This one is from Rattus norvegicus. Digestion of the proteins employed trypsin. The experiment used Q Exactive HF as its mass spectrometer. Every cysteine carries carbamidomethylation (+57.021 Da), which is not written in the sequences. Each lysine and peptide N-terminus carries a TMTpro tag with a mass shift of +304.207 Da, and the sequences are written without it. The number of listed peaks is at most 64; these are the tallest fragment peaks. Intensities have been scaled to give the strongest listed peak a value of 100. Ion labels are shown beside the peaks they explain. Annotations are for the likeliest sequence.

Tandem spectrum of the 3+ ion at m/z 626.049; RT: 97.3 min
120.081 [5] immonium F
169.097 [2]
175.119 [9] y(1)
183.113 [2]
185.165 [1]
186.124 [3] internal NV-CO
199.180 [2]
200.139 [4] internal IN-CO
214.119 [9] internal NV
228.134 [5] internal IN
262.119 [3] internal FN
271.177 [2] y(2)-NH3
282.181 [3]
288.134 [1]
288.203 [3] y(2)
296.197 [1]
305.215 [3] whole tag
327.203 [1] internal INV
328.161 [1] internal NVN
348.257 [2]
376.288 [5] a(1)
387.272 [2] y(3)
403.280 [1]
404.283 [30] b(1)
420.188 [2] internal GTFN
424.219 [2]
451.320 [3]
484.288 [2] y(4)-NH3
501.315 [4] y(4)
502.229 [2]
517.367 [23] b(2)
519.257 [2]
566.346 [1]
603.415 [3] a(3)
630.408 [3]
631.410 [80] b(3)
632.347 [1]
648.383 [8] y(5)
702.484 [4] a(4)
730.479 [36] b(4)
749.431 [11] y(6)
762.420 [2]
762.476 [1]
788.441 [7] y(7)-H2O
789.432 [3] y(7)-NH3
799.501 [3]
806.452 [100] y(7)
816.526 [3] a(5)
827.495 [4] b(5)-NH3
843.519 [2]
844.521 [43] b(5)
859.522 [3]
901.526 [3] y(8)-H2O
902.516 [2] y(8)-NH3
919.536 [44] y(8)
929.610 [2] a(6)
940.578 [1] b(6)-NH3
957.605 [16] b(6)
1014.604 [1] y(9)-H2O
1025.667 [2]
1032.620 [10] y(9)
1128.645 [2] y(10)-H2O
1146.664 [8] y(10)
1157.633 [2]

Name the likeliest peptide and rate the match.
VINVNLIGTFNVIR
Estimated probability: 99%

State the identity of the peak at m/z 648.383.
That peak, m/z 648.383, is y(5): the last 5 residues (FNVIR), charge 1+.